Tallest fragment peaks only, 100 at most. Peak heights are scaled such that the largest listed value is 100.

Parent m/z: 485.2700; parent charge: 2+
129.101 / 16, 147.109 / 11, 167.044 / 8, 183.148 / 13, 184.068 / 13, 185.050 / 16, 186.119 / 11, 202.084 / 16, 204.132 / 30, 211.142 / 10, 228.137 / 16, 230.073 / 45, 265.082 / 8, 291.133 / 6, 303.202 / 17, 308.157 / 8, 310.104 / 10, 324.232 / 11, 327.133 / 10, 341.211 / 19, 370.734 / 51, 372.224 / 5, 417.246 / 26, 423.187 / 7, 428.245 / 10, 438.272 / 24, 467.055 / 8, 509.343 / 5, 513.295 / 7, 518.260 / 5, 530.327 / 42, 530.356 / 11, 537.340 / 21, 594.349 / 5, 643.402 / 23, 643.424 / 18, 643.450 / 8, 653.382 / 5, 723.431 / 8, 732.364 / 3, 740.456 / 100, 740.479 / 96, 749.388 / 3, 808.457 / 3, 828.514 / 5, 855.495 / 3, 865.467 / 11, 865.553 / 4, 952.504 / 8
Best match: NDPLLNVGK [99%]
Chemical formula: C42H72N12O14
Calculated mass: 968.5291 Da
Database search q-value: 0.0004
Precursor neutral mass: 968.525 Da
Labelled peaks: 129.101: y1-H2O | 183.148: internal PL-CO | 202.084: a2 | 204.132: y2 | 211.142: internal PL | 230.073: b2 | 303.202: y3 | 310.104: b3-NH3 | 327.133: b3 | 370.734: y7(2+) | 417.246: y4 | 423.187: b4-NH3 | 428.245: y8(2+) | 513.295: y5-NH3 | 530.327: y5 | 537.340: internal PLLNV | 643.424: y6 | 723.431: y7-NH3 | 740.456: y7 | 749.388: b7-NH3 | 855.495: y8

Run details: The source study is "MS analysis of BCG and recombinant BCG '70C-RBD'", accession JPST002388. Sample details: organism: Mycobacterium bovis BCG; medium: Sauton medium; extract: SDS-PAGE gel band, in-gel trypsin digest. enzyme=trypsin. The spectra were recorded on TripleTOF 5600.